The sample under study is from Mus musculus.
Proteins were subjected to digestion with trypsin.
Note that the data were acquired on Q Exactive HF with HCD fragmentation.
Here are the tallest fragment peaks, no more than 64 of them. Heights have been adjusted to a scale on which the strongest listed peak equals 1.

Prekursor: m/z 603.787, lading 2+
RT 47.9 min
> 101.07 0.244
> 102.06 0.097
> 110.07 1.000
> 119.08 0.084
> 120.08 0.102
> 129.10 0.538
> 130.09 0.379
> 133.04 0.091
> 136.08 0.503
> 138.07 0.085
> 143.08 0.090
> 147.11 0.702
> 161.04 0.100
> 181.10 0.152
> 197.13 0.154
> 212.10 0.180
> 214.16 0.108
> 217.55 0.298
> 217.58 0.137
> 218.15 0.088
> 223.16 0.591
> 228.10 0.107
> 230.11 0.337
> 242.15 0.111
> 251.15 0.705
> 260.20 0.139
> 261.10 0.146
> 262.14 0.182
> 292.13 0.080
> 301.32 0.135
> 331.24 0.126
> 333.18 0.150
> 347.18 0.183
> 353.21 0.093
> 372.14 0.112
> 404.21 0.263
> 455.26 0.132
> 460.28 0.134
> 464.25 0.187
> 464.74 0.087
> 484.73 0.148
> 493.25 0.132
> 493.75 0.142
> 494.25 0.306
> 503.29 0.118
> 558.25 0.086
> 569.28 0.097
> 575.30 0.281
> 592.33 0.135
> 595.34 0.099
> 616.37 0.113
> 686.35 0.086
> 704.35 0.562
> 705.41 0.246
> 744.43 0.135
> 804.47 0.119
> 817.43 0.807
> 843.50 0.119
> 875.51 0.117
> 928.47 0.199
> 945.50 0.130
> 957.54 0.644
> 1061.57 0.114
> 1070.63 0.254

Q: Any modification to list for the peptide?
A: No, nothing to report.

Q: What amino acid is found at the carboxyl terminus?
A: The residue is lysine (K).

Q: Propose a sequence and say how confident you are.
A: GCTQLEDEALK - 99%

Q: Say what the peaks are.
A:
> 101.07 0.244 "Imm-Q"
> 102.06 0.097 "Imm-E"
> 110.07 1.000 "n/a"
> 119.08 0.084 "n/a"
> 120.08 0.102 "n/a"
> 129.10 0.538 "y1-H2O"
> 130.09 0.379 "y1-NH3"
> 133.04 0.091 "a2"
> 136.08 0.503 "n/a"
> 138.07 0.085 "n/a"
> 143.08 0.090 "n/a"
> 147.11 0.702 "y1"
> 161.04 0.100 "b2"
> 181.10 0.152 "n/a"
> 197.13 0.154 "n/a"
> 212.10 0.180 "n/a"
> 214.16 0.108 "n/a"
> 217.55 0.298 "n/a"
> 217.58 0.137 "n/a"
> 218.15 0.088 "n/a"
> 223.16 0.591 "n/a"
> 228.10 0.107 "n/a"
> 230.11 0.337 "n/a"
> 242.15 0.111 "n/a"
> 251.15 0.705 "n/a"
> 260.20 0.139 "y2"
> 261.10 0.146 "n/a"
> 262.14 0.182 "n/a"
> 292.13 0.080 "n/a"
> 301.32 0.135 "n/a"
> 331.24 0.126 "y3"
> 333.18 0.150 "n/a"
> 347.18 0.183 "n/a"
> 353.21 0.093 "n/a"
> 372.14 0.112 "b4-H2O"
> 404.21 0.263 "n/a"
> 455.26 0.132 "n/a"
> 460.28 0.134 "y4"
> 464.25 0.187 "y8-H2O 2+"
> 464.74 0.087 "n/a"
> 484.73 0.148 "n/a"
> 493.25 0.132 "n/a"
> 493.75 0.142 "n/a"
> 494.25 0.306 "n/a"
> 503.29 0.118 "n/a"
> 558.25 0.086 "n/a"
> 569.28 0.097 "n/a"
> 575.30 0.281 "y5"
> 592.33 0.135 "n/a"
> 595.34 0.099 "n/a"
> 616.37 0.113 "n/a"
> 686.35 0.086 "y6-H2O"
> 704.35 0.562 "y6"
> 705.41 0.246 "n/a"
> 744.43 0.135 "n/a"
> 804.47 0.119 "n/a"
> 817.43 0.807 "y7"
> 843.50 0.119 "n/a"
> 875.51 0.117 "n/a"
> 928.47 0.199 "y8-NH3"
> 945.50 0.130 "y8"
> 957.54 0.644 "n/a"
> 1061.57 0.114 "n/a"
> 1070.63 0.254 "n/a"

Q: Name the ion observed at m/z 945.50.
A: You are looking at y8 at m/z 945.50, which corresponds to the last 8 residues (QLEDEALK), charge 1+.

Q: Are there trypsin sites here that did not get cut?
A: Missed cleavages: none.